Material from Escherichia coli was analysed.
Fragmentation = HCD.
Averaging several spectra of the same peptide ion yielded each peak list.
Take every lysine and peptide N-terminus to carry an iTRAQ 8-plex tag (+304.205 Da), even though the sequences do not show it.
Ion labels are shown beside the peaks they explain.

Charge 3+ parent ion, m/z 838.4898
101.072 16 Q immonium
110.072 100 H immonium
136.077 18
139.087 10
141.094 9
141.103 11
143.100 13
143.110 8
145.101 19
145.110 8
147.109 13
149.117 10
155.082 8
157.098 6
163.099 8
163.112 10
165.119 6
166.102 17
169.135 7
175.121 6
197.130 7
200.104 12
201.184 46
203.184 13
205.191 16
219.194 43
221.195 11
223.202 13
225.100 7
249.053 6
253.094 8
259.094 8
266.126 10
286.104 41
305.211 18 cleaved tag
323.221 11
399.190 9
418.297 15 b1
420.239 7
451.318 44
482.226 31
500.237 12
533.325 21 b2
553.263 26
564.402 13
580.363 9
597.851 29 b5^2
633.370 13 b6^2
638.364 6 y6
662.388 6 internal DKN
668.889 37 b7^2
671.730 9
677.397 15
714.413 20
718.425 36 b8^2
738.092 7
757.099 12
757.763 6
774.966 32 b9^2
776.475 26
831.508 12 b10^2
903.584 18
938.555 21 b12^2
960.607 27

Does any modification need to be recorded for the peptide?
No modifications to list.

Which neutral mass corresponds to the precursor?
It comes to 2512.448 Da, via (m/z − 1.00728) × 3.

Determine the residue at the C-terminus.
Leucine or isoleucine, written L/I.

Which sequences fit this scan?
LDKNDAAVLLVDHQAGLL (secure)

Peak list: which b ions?
b1, b2, b5, b6, b7, b8, b9, b10 and b12.